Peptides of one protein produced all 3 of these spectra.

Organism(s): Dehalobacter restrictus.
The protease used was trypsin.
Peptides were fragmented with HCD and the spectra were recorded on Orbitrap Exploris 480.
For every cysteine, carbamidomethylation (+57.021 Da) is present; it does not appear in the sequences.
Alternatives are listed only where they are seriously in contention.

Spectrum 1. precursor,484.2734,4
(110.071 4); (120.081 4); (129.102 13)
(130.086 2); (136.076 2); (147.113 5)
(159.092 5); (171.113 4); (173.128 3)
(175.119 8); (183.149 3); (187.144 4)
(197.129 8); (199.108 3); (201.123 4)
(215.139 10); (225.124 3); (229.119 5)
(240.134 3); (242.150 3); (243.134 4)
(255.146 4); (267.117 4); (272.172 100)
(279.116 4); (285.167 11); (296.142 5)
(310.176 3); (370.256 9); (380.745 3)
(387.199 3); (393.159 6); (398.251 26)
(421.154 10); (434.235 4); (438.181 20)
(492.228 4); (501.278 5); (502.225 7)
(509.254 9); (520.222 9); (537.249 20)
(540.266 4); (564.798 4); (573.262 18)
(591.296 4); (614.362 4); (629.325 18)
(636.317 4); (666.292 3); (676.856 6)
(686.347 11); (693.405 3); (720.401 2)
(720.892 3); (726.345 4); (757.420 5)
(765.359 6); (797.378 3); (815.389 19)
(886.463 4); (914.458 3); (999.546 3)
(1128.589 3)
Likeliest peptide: RQLPPTIELEKPERLD [99%]
Matched peaks: 229.119 is y2-H2O, 285.167 is b2, 370.256 is a3, 398.251 is b3, 564.798 is y9++, 629.325 is y5, 693.405 is b6, 757.420 is y6, 886.463 is y7, 999.546 is y8, 1128.589 is y9

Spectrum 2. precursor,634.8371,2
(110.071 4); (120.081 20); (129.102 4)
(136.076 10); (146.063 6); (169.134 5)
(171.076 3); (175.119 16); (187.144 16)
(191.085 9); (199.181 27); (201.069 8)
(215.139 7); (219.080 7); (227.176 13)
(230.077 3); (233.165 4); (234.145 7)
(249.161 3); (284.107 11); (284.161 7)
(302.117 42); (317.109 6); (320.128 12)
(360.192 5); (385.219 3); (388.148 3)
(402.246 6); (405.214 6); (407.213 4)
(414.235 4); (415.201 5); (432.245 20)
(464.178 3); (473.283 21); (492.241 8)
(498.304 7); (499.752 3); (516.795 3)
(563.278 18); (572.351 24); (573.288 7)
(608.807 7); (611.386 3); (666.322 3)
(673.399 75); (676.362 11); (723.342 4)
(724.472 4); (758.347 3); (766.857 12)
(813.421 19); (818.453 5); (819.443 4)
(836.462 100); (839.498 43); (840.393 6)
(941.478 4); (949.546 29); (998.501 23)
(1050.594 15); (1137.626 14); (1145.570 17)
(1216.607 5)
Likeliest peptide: MSTLYTVANIR [99%]
Matched peaks: 136.076 is imm(Y), 175.119 is y1, 187.144 is int. TL-CO, 191.085 is a2, 201.069 is b2-H2O, 215.139 is int. TL, 219.080 is b2, 302.117 is b3-H2O, 320.128 is b3, 385.219 is y3-NH3, 402.246 is y3, 415.201 is b4-H2O, 473.283 is y4, 516.795 is y9-H2O++, 572.351 is y5, 673.399 is y6, 818.453 is y7-H2O, 819.443 is y7-NH3, 836.462 is y7, 949.546 is y8, 1050.594 is y9, 1137.626 is y10

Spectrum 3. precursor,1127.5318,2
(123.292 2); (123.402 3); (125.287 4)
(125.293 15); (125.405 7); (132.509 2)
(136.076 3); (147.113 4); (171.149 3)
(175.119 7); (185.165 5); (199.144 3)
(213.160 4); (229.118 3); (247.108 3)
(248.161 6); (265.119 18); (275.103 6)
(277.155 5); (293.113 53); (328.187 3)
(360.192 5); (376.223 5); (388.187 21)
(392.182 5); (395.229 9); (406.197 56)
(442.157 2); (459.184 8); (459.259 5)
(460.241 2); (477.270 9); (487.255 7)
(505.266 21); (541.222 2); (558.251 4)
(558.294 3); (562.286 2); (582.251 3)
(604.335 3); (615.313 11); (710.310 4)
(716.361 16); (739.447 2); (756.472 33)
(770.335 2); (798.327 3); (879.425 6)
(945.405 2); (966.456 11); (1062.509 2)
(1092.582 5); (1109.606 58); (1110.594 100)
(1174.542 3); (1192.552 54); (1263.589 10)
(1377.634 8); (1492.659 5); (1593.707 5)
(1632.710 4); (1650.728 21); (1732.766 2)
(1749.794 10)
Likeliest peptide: EYLVVGTDNAPESYTGYFTK [99%]
Matched peaks: 136.076 is imm(Y), 147.113 is y1, 171.149 is int. VV-CO, 185.165 is int. LV-CO, 199.144 is int. VV, 213.160 is int. LV, 248.161 is y2, 265.119 is a2, 275.103 is b2-H2O, 277.155 is int. YL, 293.113 is b2, 376.223 is int. YLV, 388.187 is b3-H2O, 395.229 is y3, 406.197 is b3, 477.270 is a4, 487.255 is b4-H2O, 505.266 is b4, 558.294 is y4, 604.335 is b5, 615.313 is y5, 716.361 is y6, 879.425 is y7, 966.456 is y8, 1062.509 is b10, 1174.542 is y10-H2O, 1192.552 is y10, 1263.589 is y11, 1377.634 is y12, 1492.659 is y13, 1593.707 is y14, 1632.710 is y15-H2O, 1650.728 is y15, 1732.766 is y16-NH3, 1749.794 is y16

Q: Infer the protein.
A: NH(3)-dependent NAD(+) synthetase (nadE, A0A857DGP3).

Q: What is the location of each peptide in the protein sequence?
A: MSTLYTVANIR (126-136), EYLVVGTDNAPESYTGYFTK (137-156), RQLPPTIELEKPERLD (242-257).

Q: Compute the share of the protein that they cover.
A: That is 47 of 257 residues, so 18%.